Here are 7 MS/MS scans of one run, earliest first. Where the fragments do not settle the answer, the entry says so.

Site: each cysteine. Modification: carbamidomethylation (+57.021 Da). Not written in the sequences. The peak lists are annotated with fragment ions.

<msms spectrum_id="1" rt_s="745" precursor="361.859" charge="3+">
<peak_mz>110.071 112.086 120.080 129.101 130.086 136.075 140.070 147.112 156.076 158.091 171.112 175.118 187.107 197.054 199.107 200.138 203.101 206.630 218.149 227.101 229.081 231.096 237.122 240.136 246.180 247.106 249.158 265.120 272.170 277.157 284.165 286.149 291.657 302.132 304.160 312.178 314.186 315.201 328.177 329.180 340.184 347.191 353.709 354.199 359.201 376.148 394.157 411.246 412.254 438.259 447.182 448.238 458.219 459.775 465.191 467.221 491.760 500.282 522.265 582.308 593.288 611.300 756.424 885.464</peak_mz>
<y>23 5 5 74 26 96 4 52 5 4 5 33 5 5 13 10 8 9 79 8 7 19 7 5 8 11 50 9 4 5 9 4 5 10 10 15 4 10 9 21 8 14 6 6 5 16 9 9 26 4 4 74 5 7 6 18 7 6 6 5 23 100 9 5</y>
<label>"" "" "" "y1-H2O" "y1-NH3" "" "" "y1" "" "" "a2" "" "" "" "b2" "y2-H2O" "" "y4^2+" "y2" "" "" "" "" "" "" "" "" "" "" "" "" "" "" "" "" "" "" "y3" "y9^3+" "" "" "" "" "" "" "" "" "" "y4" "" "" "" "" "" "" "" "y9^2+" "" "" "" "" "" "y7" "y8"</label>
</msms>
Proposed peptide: TPESEKPPAK - 99%
Elemental formula: C47H78N12O17 | Bonds covered: 7 of 9 | Precursor neutral mass: 1082.555 Da

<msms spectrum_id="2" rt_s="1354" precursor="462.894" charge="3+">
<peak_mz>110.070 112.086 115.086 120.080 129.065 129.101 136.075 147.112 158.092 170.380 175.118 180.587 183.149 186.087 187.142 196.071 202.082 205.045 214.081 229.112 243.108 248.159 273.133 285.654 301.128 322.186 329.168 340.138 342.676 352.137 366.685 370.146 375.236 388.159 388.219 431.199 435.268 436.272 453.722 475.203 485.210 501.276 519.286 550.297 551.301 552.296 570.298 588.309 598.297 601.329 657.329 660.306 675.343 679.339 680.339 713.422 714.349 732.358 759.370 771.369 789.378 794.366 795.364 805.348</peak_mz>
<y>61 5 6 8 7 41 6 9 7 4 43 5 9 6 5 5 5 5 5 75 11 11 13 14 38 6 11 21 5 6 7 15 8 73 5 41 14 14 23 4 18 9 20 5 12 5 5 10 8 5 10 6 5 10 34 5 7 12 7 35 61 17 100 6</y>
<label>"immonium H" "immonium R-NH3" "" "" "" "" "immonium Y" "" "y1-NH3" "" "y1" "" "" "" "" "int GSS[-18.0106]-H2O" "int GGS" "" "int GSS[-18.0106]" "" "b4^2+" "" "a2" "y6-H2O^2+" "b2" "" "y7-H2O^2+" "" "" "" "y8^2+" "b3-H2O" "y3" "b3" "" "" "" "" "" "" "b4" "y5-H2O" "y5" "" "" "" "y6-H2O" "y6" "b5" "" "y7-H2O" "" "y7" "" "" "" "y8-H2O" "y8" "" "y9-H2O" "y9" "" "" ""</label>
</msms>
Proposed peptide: HYSPIGGSS[-18.0106]GSSIR - 80%; or HYSPIGGS[-18.0106]SGSSIR - 5%; or another sequence or form - 15%
Same sequence; the site is what is uncertain.
Precursor neutral mass: 1385.660 Da

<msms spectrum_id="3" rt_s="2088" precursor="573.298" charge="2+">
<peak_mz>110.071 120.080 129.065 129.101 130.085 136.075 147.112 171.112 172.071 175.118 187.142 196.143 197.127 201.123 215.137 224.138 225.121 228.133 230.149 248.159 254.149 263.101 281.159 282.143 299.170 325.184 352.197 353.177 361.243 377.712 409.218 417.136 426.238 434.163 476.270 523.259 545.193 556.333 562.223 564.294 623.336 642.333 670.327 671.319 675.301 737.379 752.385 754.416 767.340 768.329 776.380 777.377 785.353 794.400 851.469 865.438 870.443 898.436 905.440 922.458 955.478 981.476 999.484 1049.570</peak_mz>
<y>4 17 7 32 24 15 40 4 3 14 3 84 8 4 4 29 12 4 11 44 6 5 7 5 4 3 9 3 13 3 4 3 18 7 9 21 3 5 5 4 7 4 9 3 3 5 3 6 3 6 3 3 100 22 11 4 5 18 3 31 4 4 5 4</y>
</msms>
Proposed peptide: no confident match
Precursor neutral mass: 1144.581 Da

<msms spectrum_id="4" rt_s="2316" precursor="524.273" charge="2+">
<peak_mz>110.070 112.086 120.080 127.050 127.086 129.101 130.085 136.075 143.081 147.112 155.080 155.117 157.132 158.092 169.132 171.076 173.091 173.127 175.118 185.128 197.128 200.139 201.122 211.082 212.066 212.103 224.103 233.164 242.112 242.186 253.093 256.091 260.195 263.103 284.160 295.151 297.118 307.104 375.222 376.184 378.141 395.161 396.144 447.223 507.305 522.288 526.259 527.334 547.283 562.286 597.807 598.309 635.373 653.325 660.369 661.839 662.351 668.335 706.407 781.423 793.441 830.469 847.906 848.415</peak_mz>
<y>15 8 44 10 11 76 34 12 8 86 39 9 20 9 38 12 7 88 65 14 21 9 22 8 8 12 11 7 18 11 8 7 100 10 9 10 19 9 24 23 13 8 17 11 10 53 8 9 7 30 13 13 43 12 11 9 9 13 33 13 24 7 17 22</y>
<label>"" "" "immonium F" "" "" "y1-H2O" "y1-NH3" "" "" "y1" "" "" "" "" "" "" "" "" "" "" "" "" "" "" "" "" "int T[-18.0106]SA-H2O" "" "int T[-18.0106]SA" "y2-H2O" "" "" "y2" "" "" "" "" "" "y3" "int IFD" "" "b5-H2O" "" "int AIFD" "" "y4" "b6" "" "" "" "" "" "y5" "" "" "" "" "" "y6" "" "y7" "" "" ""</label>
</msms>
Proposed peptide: GNT[-18.0106]SAIFDLK - 80%; or another sequence or form - 20%
Precursor neutral mass: 1046.531 Da

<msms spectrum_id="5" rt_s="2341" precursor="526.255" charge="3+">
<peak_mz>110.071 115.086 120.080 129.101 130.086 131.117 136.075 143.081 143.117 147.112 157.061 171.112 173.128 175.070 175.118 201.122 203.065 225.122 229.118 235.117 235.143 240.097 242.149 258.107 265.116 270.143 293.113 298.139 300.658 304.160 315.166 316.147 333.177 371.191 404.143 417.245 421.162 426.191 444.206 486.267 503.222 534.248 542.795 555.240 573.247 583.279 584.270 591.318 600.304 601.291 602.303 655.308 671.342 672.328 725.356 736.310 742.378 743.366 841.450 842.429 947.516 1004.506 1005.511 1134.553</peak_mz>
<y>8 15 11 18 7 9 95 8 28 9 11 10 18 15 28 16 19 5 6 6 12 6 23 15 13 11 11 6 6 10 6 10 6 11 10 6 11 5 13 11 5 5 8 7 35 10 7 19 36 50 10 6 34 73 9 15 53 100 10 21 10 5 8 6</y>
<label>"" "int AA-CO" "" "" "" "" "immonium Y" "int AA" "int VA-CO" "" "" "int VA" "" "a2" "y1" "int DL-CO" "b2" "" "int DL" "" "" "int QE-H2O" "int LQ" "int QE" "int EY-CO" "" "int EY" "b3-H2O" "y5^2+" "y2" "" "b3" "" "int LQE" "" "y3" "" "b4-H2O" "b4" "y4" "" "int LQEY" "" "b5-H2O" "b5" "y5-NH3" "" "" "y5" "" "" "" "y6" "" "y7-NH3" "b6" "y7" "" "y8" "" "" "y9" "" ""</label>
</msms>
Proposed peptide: SDLQEYVAANS[-18.0106]LER - 90%
Elemental formula: C67H105N19O25 | Bonds covered: 12 of 13 | Precursor neutral mass: 1575.743 Da

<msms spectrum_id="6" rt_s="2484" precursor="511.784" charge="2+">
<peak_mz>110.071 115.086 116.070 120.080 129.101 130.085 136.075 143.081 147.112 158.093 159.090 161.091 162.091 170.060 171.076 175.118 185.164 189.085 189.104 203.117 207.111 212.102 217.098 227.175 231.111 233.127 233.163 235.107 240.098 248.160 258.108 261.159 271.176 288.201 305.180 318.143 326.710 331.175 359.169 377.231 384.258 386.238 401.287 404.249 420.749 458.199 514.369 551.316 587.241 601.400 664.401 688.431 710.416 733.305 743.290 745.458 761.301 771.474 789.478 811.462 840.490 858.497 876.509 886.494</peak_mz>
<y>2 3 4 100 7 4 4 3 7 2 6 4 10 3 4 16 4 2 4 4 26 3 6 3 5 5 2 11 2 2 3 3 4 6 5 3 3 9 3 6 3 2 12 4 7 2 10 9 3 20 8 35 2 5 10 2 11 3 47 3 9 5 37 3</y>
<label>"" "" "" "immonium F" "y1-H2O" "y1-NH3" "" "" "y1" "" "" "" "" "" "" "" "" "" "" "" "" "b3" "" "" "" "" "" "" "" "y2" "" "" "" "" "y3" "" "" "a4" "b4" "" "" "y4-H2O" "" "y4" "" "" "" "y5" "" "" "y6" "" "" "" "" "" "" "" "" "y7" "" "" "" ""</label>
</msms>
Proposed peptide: GAT[-18.0106]FIFVGTK - 70%; or another sequence or form - 30%
Precursor neutral mass: 1021.553 Da

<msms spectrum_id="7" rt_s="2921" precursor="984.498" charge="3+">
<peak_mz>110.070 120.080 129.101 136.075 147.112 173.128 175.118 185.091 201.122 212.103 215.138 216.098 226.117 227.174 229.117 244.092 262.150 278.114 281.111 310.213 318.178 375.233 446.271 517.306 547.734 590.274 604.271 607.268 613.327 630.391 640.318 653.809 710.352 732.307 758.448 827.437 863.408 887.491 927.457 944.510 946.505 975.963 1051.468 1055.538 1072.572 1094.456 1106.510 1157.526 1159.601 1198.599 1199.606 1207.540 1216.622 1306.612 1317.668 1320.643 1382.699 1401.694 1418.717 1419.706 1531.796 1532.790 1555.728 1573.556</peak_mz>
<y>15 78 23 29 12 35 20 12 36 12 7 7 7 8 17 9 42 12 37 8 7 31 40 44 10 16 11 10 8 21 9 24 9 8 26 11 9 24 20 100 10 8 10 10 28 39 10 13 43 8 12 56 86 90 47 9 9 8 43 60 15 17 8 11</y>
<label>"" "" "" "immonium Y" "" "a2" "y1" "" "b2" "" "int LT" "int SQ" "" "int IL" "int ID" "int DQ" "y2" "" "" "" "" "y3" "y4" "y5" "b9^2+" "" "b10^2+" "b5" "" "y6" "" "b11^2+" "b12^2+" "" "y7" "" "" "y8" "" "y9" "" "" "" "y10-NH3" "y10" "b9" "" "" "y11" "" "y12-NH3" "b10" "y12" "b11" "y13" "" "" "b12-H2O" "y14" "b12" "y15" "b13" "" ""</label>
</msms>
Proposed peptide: SIDQYEDKDIVILTTGSQGEQLAALSR selected as M+1 - 99%
Elemental formula: C126H208N34O47 | Bonds covered: 20 of 26 | Precursor neutral mass: 2950.472 Da (M+1 peak)

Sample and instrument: Cleavage enzyme: trypsin. The measurements used Orbitrap Exploris 480 as the mass spectrometer and HCD for fragmentation.